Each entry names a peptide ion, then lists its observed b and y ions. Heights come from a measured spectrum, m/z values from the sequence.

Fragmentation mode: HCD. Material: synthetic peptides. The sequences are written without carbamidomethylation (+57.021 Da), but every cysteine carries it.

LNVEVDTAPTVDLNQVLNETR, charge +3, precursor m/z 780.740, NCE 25
175.119 11 = y1+ | 228.134 54 = b2+ | 276.167 23 = y2+ | 327.203 22 = b3+ | 405.209 11 = y3+
456.245 12 = b4+ | 487.257 6 = y8++ | 519.252 54 = y4+ | 555.314 11 = b5+ | 632.336 100 = y5+
650.846 8 = y11++ | 670.341 6 = b6+ | 731.405 80 = y6+ | 749.897 92 = y13++ | 771.388 31 = b7+
842.425 63 = b8+ | 859.463 30 = y7+ | 973.506 52 = y8+ | 1201.617 30 = y10+ | 1254.621 12 = b12+
1481.748 9 = b14+

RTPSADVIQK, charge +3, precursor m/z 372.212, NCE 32
147.113 100 = y1+ | 244.166 20 = y4++ | 275.171 39 = y2+ | 388.255 54 = y3+ | 442.241 52 = b4+
487.324 19 = y4+ | 513.278 29 = b5+ | 602.351 21 = y5+ | 628.305 92 = b6+ | 727.373 16 = b7+

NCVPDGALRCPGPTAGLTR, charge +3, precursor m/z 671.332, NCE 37
175.119 22 = y1+ | 275.081 44 = b2+ | 374.149 12 = b3+ | 593.311 4 = y11++ | 649.854 3 = y12++
685.372 3 = y13++ | 713.883 74 = y14++ | 715.410 4 = y7+ | 771.396 14 = y15++ | 772.431 5 = y8+
819.923 100 = y16++ | 869.457 40 = y17++ | 869.484 40 = y9+ | 1029.515 12 = y10+